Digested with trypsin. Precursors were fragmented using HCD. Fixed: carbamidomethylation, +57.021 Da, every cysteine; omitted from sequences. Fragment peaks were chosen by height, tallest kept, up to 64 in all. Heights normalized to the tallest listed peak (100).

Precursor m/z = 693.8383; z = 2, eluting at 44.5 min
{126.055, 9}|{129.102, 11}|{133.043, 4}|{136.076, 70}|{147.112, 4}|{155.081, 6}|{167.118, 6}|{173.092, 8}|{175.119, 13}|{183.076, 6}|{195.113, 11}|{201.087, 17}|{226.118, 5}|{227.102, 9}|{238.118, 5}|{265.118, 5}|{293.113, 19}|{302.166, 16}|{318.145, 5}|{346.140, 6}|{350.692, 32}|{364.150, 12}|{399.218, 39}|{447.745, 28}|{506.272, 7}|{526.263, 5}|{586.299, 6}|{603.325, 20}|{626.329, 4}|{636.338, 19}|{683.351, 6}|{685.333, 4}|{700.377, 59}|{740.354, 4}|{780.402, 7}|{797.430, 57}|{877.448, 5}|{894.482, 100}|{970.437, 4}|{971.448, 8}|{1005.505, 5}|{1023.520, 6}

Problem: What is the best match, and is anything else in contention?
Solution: Q(deam)AYEPPPPPAYR, probability 99%

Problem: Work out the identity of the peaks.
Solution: y1 +R at 175.119, y4 +PAY at 506.272, y5 +P at 603.325, y6 +P at 700.377, y6++ at 350.692, y7 +P at 797.430, y7++ at 399.218, y8 +P at 894.482, y8++ at 447.745, y9 +E at 1023.520, b2 +Q(deam)A at 201.087, b3 +Y at 364.150, y5-NH3 at 586.299, y6-NH3 at 683.351, y7-NH3 at 780.402, y8-NH3 at 877.448, y9-H2O at 1005.505, b2-H2O at 183.076, b3-H2O at 346.140, a2 at 173.092, int. PP-CO at 167.118, int. PP at 195.113, int. EP at 227.102, int. YE-CO at 265.118, int. YE at 293.113, int. PPPAY at 526.263, imm(Y) at 136.076

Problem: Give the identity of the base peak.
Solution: The peak at m/z 894.482 comes from y8, that is, the last 8 residues (PPPPPAYR), charge 1+.